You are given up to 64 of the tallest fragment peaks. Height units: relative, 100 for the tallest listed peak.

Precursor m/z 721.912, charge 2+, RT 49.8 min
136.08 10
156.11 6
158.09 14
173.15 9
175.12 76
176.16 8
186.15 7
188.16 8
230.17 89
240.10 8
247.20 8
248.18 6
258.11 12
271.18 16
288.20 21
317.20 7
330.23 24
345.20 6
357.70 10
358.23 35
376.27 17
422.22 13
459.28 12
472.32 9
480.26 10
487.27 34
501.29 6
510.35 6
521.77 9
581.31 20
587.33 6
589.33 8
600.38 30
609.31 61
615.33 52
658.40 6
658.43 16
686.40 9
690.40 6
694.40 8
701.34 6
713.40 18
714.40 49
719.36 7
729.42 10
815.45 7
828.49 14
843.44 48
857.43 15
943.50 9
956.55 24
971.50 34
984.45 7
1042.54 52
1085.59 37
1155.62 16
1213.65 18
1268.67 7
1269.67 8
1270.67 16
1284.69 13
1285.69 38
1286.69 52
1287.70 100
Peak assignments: y1-NH3 at 158.09, y1 at 175.12, intact tag at 230.17, internal EQ-H2O at 240.10, internal EQ at 258.11, y2-NH3 at 271.18, y2 at 288.20, a1 at 330.23, b1 at 358.23, a2 at 459.28, y4 at 472.32, b2 at 487.27, a3 at 587.33, y5 at 600.38, b3 at 615.33, a4 at 686.40, precursor-NH3(2+) at 713.40, b4 at 714.40, y6 at 729.42, a5 at 815.45, y7 at 828.49, b5 at 843.44, a6 at 943.50, y8 at 956.55, b6 at 971.50, b7 at 1042.54, y9 at 1085.59, b8 at 1155.62
Sequence: [TMT6plex]-QEQVEQAILR (prob. 0.99)
Modifications: a TMT 6/10/11-plex tag on the N-terminus
Matched intensity: 58%
Backbone bonds with an ion: 9 of 9
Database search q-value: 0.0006
Observed mass: 1441.809 Da
Order not fixed by the main ion series: none

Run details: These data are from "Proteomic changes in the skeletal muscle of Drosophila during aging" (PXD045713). Sample from Drosophila melanogaster. Conditions of this sample: run type: fraction series; strain: w1118; material: thorax (skeletal muscle), male; mixed conditions: age 1 week and 8 weeks; fraction: 7. The protease here was trypsin. MS instrument: Orbitrap Fusion | fragmentation: HCD.